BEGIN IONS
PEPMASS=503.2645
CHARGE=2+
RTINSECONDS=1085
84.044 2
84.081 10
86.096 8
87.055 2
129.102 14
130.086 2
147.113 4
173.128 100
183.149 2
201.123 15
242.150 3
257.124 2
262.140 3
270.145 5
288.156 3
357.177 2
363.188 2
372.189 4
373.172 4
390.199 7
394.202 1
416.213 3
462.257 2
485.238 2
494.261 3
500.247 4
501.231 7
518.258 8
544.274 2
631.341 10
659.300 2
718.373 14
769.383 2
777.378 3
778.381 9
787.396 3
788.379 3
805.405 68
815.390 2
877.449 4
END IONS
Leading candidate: SLSSLQQDK, probability 99%
Elemental formula: C41H72N12O17; Theoretical neutral mass: 1004.5138 Da; Precursor mass error: +0.6 ppm; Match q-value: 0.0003; Order not fixed by the main ion series: S1-L2
What each peak is: imm(Q-NH3) at 84.044, imm(K-NH3) at 84.081, imm(L/I) at 86.096, y1-H2O at 129.102, y1-NH3 at 130.086, y1 at 147.113, a2 at 173.128, b2 at 201.123, internal LQ at 242.150, internal QQ at 257.124, y2 at 262.140, b3-H2O at 270.145, b3 at 288.156, b4-H2O at 357.177, y3-H2O at 372.189, y3-NH3 at 373.172, y3 at 390.199, y7-H2O(2+) at 394.202, internal SSLQ at 416.213, internal LQQD at 485.238, prec-H2O(2+) at 494.261, y4-H2O at 500.247, y4-NH3 at 501.231, y4 at 518.258, y5 at 631.341, y6 at 718.373, y7-H2O at 787.396, y7-NH3 at 788.379, y7 at 805.405

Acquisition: Species: Lathyrus oleraceus. Proteins were subjected to digestion with trypsin. The instrument was Orbitrap Eclipse.